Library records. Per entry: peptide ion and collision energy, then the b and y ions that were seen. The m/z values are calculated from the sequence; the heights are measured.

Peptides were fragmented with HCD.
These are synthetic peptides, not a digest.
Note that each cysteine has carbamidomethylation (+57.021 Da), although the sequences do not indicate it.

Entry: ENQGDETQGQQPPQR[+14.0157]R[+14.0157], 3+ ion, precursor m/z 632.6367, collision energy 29
189.135 / 200 <y1>
244.093 / 500 <b2>
341.211 / 1700 <y5²⁺>
372.151 / 200 <b3>
405.241 / 500 <y6²⁺>
469.270 / 300 <y7²⁺>
497.781 / 3000 <y8²⁺>
561.810 / 2200 <y9²⁺>
612.334 / 3701 <y10²⁺>
676.855 / 3701 <y11²⁺>
734.369 / 3201 <y12²⁺>
762.879 / 10000 <y13²⁺>
826.909 / 2800 <y14²⁺>

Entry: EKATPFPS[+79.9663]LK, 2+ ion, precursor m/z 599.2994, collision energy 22
147.113 / 2500 <y1>
258.145 / 2100 <b2>
260.197 / 2200 <y2>
329.182 / 2700 <b3>
430.230 / 5298 <b4>
524.248 / 3701 <y4>
534.778 / 1000 <y9²⁺>
674.351 / 1700 <b6>
768.369 / 10000 <y6>
869.417 / 3301 <y7>
940.454 / 7002 <y8>
1051.486 / 1200 <b9>

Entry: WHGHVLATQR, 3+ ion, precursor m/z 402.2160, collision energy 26
159.092 / 3101 <immonium W>
175.119 / 600 <y1>
202.616 / 100 <y3²⁺>
238.135 / 100 <y4²⁺>
259.617 / 900 <b4²⁺>
294.677 / 400 <y5²⁺>
303.178 / 500 <y2>
309.151 / 1400 <b5²⁺>
324.146 / 1200 <b2>
344.211 / 200 <y6²⁺>
365.693 / 1200 <b6²⁺>
381.167 / 200 <b3>
401.211 / 500 <b7²⁺>
404.225 / 2900 <y3>
412.741 / 500 <y7²⁺>
441.251 / 2000 <y8²⁺>
475.262 / 10000 <y4>
509.781 / 4800 <y9²⁺>
518.226 / 3999 <b4>
588.346 / 6099 <y5>
617.294 / 2200 <b5>
687.415 / 1100 <y6>
824.474 / 400 <y7>
881.495 / 200 <y8>

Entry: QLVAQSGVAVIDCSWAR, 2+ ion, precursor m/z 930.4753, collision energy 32
175.119 / 3501 <y1>
242.150 / 7998 <b2>
246.156 / 750 <y2>
341.218 / 6499 <b3>
412.255 / 2000 <b4>
519.267 / 750 <y4>
679.298 / 7251 <y5>
794.325 / 3999 <y6>
907.409 / 5249 <y7>
1006.477 / 4500 <y8>
1077.515 / 9248 <y9>
1176.583 / 2749 <y10>
1233.604 / 6250 <y11>
1320.636 / 10000 <y12>
1448.695 / 3750 <y13>
1519.732 / 7002 <y14>
1618.801 / 1750 <y15>

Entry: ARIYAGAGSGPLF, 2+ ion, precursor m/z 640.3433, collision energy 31
166.086 / 1300 <y1>
228.146 / 300 <b2>
279.170 / 400 <y2>
341.230 / 200 <b3>
352.198 / 400 <b7²⁺>
376.223 / 1700 <y3>
380.709 / 600 <b8²⁺>
424.225 / 300 <b9²⁺>
433.245 / 700 <y4>
452.735 / 600 <b10²⁺>
501.262 / 1200 <b11²⁺>
504.293 / 600 <b4>
575.330 / 900 <b5>
577.298 / 200 <y6>
632.352 / 800 <b6>
703.389 / 1801 <b7>
760.410 / 1100 <b8>
847.442 / 1801 <b9>
904.464 / 10000 <b10>
1114.600 / 1500 <b12>

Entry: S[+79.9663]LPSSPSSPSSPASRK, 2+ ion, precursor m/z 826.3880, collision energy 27
378.142 / 100 <b3>
550.788 / 800 <y11²⁺>
552.207 / 100 <b5>
558.336 / 400 <y5>
594.304 / 500 <y12²⁺>
637.820 / 100 <y13²⁺>
645.368 / 100 <y6>
686.347 / 10000 <y14²⁺>
742.889 / 1200 <y15²⁺>
829.453 / 1100 <y8>
916.485 / 300 <y9>
1003.517 / 100 <y10>
1100.569 / 2300 <y11>
1187.601 / 500 <y12>
1274.634 / 500 <y13>
1371.686 / 100 <y14>

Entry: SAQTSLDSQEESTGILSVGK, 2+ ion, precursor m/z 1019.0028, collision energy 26
159.076 / 1100 <b2>
204.134 / 7300 <y2>
287.135 / 2000 <b3>
303.203 / 3301 <y3>
388.183 / 2500 <b4>
390.235 / 7300 <y4>
475.215 / 1400 <b5>
503.319 / 7402 <y5>
588.299 / 1600 <b6>
616.403 / 1100 <y6>
673.424 / 2900 <y7>
703.326 / 2300 <b7>
774.472 / 1600 <y8>
861.504 / 4299 <y9>
875.939 / 1899 <y17²⁺>
939.968 / 1899 <y18²⁺>
990.547 / 4299 <y10>
1119.589 / 4600 <y11>
1247.648 / 3101 <y12>
1334.680 / 7598 <y13>
1449.707 / 10000 <y14>
1562.791 / 3999 <y15>
1649.823 / 5098 <y16>
1750.870 / 2800 <y17>

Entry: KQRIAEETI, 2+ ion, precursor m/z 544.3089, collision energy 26
132.102 / 1100 <y1>
233.150 / 2700 <y2>
362.192 / 300 <y3>
363.716 / 400 <b6²⁺>
413.262 / 300 <b3>
428.238 / 2600 <b7²⁺>
478.762 / 10000 <b8²⁺>
491.235 / 100 <y4>
526.346 / 200 <b4>
597.383 / 700 <b5>
726.426 / 1300 <b6>
831.457 / 600 <y7>
855.468 / 2900 <b7>
956.516 / 1000 <b8>
959.516 / 1899 <y8>

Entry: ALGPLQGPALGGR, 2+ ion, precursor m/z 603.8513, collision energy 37
175.119 / 400 <y1>
185.128 / 600 <b2>
232.140 / 200 <y2>
242.150 / 500 <b3>
285.672 / 100 <y6²⁺>
289.162 / 1200 <y3>
339.203 / 1300 <b4>
378.212 / 200 <y8²⁺>
402.246 / 500 <y4>
452.287 / 200 <b5>
473.283 / 300 <y5>
483.280 / 700 <y10²⁺>
511.791 / 200 <y11²⁺>
570.336 / 3301 <y6>
627.357 / 10000 <y7>
755.416 / 4800 <y8>
868.500 / 1801 <y9>
965.553 / 900 <y10>
1022.574 / 1899 <y11>

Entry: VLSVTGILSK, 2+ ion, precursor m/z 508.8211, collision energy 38
147.113 / 2200 <y1>
213.160 / 5698 <b2>
234.145 / 5601 <y2>
300.192 / 1100 <b3>
347.229 / 7500 <y3>
460.313 / 1100 <y4>
517.334 / 3401 <y5>
618.382 / 7100 <y6>
717.451 / 2200 <y7>
804.483 / 10000 <y8>
917.567 / 1700 <y9>

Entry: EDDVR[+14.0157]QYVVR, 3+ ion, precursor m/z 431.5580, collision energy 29
175.119 / 3601 <y1>
274.187 / 4700 <y2>
373.256 / 6699 <y3>
417.751 / 10000 <y6²⁺>
467.285 / 7402 <y7²⁺>
524.799 / 6802 <y8²⁺>
536.319 / 3301 <y4>
582.312 / 3201 <y9²⁺>
664.378 / 1801 <y5>

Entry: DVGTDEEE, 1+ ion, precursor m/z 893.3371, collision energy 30
148.060 / 3369 <y1>
215.103 / 10000 <b2>
272.124 / 5977 <b3>
277.103 / 2065 <y2>
373.172 / 4783 <b4>
488.199 / 3696 <b5>
617.241 / 5107 <b6>
679.242 / 3044 <y6>
746.284 / 2391 <b7>